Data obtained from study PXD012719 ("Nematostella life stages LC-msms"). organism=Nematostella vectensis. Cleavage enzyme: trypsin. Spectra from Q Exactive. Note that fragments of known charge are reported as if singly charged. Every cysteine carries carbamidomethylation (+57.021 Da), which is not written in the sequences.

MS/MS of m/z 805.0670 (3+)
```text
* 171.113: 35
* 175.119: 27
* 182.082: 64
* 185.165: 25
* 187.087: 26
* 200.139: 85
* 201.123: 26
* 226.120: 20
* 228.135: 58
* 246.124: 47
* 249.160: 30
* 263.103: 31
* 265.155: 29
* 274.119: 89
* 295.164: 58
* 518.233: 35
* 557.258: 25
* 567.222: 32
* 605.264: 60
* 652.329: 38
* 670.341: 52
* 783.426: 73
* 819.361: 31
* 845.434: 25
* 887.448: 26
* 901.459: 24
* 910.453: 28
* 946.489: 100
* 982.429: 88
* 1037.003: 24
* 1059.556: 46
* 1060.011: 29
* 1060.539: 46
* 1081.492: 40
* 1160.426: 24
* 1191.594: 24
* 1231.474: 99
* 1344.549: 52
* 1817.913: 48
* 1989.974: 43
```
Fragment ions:
175.119	y1 +R
518.233	y6
605.264	y7 +S
819.361	y9 +DV
982.429	y10 +Y
1081.492	y11 +V
901.459	b9
Proposed peptide: VSSTENGIIFGNIVYDVSGGGGDR - fairly high, 90%
Bond coverage: 7 of 23; Protein match: Coatomer subunit beta (NEMVEDRAFT_v1g124098, A7SMS0); Measured neutral mass: 2412.179 Da; Stretches of unproven order: V1-I9, F10-I13, D16-V17, G19-D23